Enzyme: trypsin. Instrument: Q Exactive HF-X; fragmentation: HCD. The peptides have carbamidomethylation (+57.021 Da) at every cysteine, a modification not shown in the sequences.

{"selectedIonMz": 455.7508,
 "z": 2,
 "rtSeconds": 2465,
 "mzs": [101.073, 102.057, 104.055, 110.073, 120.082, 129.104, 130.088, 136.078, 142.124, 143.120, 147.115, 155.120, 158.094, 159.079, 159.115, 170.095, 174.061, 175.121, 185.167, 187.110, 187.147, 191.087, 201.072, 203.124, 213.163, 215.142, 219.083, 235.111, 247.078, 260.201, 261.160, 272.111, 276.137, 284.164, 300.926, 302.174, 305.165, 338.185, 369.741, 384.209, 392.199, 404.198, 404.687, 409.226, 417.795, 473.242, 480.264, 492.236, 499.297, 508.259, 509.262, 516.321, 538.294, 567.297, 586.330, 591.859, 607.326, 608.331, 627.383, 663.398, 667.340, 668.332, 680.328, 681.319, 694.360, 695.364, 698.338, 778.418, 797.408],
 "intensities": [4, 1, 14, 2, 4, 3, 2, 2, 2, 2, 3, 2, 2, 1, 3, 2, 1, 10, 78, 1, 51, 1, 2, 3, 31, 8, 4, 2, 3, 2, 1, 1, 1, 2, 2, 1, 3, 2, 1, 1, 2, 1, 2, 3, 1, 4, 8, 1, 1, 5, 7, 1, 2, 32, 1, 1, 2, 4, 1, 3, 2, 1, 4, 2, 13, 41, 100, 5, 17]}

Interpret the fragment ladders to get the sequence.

The precursor ion at m/z 455.7508 carries charge 2+, so its neutral mass is 909.487 Da.

With water plus a proton (19.018) as the starting point, the y ladder from the C-terminus reads:
y1 175.121: +156.103 = R
y3 409.226: +234.105 = possibly A + Y, or F + S, or H + P
y4 480.264: +71.038 = A
y5 567.297: +87.033 = S
y6 698.338: +131.041 = M
y7 797.408: +99.070 = V
From the final y ion to the whole peptide (MH+): 113.09 = L/I

What the steps support is LVMSA[234.105]R; they leave the rest open. Each L may be isoleucine.

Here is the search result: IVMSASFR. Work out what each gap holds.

SF weighs 234.100, for the gap of 234.105.
Peptide mass: 909.474 Da (calculated).

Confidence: confident
Peaks accounted for: 104.06 [Imm-M], 120.08 [Imm-F], 158.09 [y1-NH3], 159.08 [SA internal], 175.12 [y1], 185.17 [a2], 191.09 [MS-CO internal], 201.07 [MS-H2O internal], 213.16 [b2], 219.08 [MS internal], 235.11 [SF internal], 305.17 [y2-NH3], 392.20 [y3-NH3], 409.23 [y3], 480.26 [y4], 567.30 [y5], 680.33 [y6-H2O], 698.34 [y6], 797.41 [y7]
Probable co-eluting peptide: TISVGFER, charge 2, m/z 454.75; its peaks: 215.14 [b2], 302.17 [b3], 508.26 [y4], 607.33 [y5], 694.36 [y6]